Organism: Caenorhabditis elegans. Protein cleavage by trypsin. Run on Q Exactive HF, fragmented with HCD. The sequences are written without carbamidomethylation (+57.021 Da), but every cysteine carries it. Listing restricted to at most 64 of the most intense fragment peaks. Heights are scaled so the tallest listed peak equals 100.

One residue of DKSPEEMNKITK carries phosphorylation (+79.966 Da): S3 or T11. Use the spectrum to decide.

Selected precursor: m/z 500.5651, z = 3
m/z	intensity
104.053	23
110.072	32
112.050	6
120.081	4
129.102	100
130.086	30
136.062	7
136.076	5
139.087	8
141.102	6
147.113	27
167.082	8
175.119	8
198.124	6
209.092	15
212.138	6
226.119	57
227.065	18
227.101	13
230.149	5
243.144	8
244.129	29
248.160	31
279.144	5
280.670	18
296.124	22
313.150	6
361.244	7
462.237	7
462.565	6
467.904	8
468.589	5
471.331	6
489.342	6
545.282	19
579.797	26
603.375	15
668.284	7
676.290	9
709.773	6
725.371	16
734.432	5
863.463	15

S3 is the site: DKS(ph)PEEMNKITK. Looking at y2+ at 248.160, y9++ at 545.282 and y7+ at 863.463, the match is with S3, not with T11.

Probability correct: 99%
Identified fragments: 104.053 imm M; 129.102 y1-H2O+; 130.086 y1-NH3+; 147.113 y1+; 226.119 b2-H2O+; 227.101 b2-NH3+; 230.149 y2-H2O+; 243.144 internal NK; 244.129 b2+; 248.160 y2+; 313.150 b3-H3PO4+; 361.244 y3+; 467.904 parent-H3PO4+++; 471.331 y4-H2O+; 489.342 y4+; 545.282 y9++; 579.797 y10-H3PO4++; 603.375 y5+; 668.284 b6-H3PO4+; 734.432 y6+; 863.463 y7+